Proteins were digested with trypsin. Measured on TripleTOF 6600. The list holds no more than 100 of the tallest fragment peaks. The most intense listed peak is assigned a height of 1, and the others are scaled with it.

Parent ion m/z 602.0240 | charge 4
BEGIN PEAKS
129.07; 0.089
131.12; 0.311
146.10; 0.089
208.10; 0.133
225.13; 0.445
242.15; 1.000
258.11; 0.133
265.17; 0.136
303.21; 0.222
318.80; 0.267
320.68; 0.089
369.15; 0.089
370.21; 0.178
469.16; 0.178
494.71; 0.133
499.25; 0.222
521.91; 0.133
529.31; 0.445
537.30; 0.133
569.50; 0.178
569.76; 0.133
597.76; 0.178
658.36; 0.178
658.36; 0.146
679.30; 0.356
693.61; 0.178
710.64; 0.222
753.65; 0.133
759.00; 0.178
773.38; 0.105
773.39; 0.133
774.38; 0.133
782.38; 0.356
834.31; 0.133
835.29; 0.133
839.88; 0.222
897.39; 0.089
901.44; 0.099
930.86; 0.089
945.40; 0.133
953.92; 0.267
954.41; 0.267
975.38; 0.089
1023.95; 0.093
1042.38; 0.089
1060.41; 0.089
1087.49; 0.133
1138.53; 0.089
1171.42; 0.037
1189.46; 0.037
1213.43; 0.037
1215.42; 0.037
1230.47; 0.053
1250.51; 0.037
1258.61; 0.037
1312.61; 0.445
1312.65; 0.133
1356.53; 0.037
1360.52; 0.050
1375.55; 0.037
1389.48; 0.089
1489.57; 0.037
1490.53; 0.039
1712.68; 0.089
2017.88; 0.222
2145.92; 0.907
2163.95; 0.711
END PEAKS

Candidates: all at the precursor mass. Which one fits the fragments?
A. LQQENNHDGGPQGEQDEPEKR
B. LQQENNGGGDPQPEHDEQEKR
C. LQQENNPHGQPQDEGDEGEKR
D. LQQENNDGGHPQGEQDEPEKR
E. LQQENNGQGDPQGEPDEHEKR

Best fit: D
A count of matched b and y ions gives 14 for A, 8 for B, 8 for C, 16 for D and 8 for E.

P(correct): 0.99
Ions assigned: b2 (242.15), QE internal (258.11), y2 (303.21), y5-H2O^2 (320.68), b3 (370.21), b4 (499.25), y14^3 (521.91), y4 (529.31), prec-NH3^4 (597.76), y5 (658.36), y18^3 (679.30), y6 (773.38), y14^2 (782.38), y15^2 (839.88), y7 (901.44), y17-NH3^2 (945.40), y17^2 (953.92), y9 (1087.49), y11 (1312.61), y18-H2O (2017.88), y19-H2O (2145.92), y19 (2163.95)